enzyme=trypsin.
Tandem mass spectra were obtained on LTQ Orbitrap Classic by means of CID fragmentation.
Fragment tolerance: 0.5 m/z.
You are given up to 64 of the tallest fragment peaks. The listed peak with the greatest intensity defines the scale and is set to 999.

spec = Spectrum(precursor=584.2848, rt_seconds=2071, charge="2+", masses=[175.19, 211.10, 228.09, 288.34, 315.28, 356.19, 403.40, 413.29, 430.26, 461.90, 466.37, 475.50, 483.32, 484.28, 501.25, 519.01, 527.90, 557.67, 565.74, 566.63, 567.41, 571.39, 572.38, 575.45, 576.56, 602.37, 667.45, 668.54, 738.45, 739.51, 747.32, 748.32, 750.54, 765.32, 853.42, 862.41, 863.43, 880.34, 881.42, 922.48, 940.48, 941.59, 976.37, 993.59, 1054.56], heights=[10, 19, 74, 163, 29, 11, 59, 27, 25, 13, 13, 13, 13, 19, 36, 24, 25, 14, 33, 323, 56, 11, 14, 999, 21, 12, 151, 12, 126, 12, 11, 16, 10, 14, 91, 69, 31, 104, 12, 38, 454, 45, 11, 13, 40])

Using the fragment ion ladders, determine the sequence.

For the precursor at m/z 584.2848 in charge state 2+, the neutral mass is 1166.555 Da.

y series read C-terminus first; origin at water plus a proton (19.018):
y1 175.19: +156.17 = R
y2 288.34: +113.15 = L/I
y3 403.40: +115.06 = D
y5 667.45: +264.05 = a gap (could be T + Y, in either order)
y6 738.45: +71.00 = A
y7 853.42: +114.97 = D
y8 940.48: +87.06 = S
y9 1054.56: +114.08 = N
From the last y ion up to MH+: 113.00 = L/I

b series, read from the N-terminus, beginning at a proton (1.007):
b2 228.09: +227.08 = a gap (could be A + R, or K/Q + V, or L/I + N, in either order)
b3 315.28: +87.19 = S
b4 430.26: +114.98 = D
b5 501.25: +70.99 = A
b6 602.37: +101.12 = T
b8 880.34: +277.97 = a gap (could be D + Y, or F + M, or M + M(+15.99), in either order)
Going from the last b ion to the whole peptide (MH+ minus water): 269.21 = a gap (could be L/I + R, in either order)

Given the precursor mass, the b ion at 602.37 and the y ion at 403.40 break bonds that are 162.80 apart: Y

The peptide assignment is INSDATYDLR, for which the calculated mass is 1166.557 Da. Telling L from I takes more than these masses.

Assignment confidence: 0.99
Peaks accounted for: y1 175.19 | b2 228.09 | y2 288.34 | b3 315.28 | y3 403.40 | b4-17 413.29 | b4 430.26 | b5-18 483.32 | b5 501.25 | y9^2 527.90 | precursor-18^2 575.45 | b6 602.37 | y5 667.45 | y5 isotope 668.54 | y6 738.45 | y6 isotope 739.51 | y7 853.42 | b8-18 862.41 | b8 880.34 | b8 isotope 881.42 | y8-18 922.48 | y8 940.48 | y8 isotope 941.59 | y9 1054.56